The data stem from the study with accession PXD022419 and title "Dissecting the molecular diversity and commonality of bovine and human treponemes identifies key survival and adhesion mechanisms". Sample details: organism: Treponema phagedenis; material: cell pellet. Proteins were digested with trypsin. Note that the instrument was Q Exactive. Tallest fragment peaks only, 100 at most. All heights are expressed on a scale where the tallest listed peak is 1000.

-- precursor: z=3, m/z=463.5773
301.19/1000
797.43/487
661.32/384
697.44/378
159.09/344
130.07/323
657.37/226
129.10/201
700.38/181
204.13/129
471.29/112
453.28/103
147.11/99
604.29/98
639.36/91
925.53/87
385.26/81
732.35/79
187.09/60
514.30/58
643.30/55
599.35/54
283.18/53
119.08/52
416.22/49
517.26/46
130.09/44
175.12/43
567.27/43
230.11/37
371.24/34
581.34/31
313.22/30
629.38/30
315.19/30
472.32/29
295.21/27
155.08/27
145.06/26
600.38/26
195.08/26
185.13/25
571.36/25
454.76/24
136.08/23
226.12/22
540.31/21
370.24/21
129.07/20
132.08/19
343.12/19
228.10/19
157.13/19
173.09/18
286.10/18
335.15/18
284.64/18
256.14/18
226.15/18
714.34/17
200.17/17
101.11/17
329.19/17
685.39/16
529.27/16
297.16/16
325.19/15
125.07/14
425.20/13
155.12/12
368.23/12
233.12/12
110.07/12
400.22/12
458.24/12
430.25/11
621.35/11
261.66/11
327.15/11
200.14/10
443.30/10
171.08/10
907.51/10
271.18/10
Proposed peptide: KALGTWAGSTDPGK, probability 99%
Mods: none
Chemical formula: C61H97N17O20
Theoretical neutral mass: 1387.7096 Da
Precursor error: +0.4 ppm
Matched intensity: 57%
Backbone bonds with an ion: 12 of 13
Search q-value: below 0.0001
Measured neutral mass: 1387.710 Da
Fragment annotation:
mz,ion
101.11,a1
129.07,int(AG)
129.10,y1-H2O
130.09,y1-NH3
145.06,int(GS)
147.11,y1
155.08,int(PG)
157.13,int(AL-CO)
159.09,imm(W)
185.13,int(AL)
200.14,b2
204.13,y2
283.18,y3-H2O
295.21,b3-H2O
301.19,y3
313.22,b3
329.19,b6(2+)
370.24,b4
416.22,y4
443.30,a5
453.28,b5-H2O
458.24,int(LGTW)
471.29,b5
517.26,y5
604.29,y6
629.38,a6
639.36,b6-H2O
643.30,y7-H2O
657.37,b6
661.32,y7
714.34,y8-H2O
732.35,y8
Probably co-isolated: KPWEPLR [z=2] - y1 175.12, b2 226.15, y3 385.26, y4 514.30, y5 700.38, y6 797.43